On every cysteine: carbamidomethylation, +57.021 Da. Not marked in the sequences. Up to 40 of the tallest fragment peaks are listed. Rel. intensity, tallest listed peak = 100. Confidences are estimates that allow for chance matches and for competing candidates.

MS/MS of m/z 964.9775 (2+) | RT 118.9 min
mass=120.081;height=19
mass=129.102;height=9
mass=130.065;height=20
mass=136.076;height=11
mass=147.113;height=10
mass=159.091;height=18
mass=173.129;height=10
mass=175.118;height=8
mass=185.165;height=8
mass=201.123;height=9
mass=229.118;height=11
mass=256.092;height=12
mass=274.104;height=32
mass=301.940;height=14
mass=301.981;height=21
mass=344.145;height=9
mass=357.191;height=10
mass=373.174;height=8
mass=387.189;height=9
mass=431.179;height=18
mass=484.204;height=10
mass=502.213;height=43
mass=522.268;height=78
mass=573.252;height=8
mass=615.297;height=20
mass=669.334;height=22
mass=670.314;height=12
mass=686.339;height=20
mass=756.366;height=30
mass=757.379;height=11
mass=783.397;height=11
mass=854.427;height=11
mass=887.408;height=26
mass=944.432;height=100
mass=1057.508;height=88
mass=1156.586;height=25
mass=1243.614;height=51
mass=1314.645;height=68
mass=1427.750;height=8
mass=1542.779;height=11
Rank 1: ASDLDIASVLGMSFPSYR
Chance of being right: 99%
Modifications: none; Molecular formula: C85H133N21O28S; Precursor mass error: +2.8 ppm; Cleavages seen: 13 of 17; Precursor neutral mass: 1927.940 Da
Explained peaks: 175.118 [y1], 522.268 [y4], 669.334 [y5], 756.366 [y6], 887.408 [y7], 944.432 [y8], 1057.508 [y9], 1156.586 [y10], 1243.614 [y11], 1314.645 [y12], 1427.750 [y13], 1542.779 [y14], 274.104 [b3], 387.189 [b4], 502.213 [b5], 615.297 [b6], 686.339 [b7], 256.092 [b3-H2O], 484.204 [b5-H2O], 854.427 [b9-H2O], 201.123 [int. DL-CO], 229.118 [int. DL], 344.145 [int. DLD], 431.179 [int. SDLD], 120.081 [imm(F)], 136.076 [imm(Y)]

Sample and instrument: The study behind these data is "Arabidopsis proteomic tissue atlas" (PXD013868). The sample was sourced from Arabidopsis thaliana. Proteins were proteolysed with trypsin. Spectra were recorded on Q Exactive HF using HCD fragmentation.